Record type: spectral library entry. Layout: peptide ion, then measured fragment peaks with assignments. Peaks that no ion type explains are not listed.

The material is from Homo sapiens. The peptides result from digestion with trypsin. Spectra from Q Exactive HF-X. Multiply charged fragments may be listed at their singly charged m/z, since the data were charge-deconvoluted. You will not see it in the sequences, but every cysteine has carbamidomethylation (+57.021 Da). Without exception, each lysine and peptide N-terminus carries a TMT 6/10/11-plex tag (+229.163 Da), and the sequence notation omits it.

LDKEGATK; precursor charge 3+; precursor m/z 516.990
102.055 32 imm. E
230.171 674 tag ion
315.260 53 a1
343.255 58 b1
376.276 88 y1
430.288 22 a2
458.282 156 b2
477.324 59 y2
548.361 25 y3
605.383 110 y4
734.427 45 y5
815.541 20 b3
944.582 64 b4
1001.605 22 b5
1044.647 41 a6
1072.640 37 b6
1091.685 190 y6
1173.687 17 b7
1206.712 84 y7
1548.960 999 precursor
Posterior probability: 99%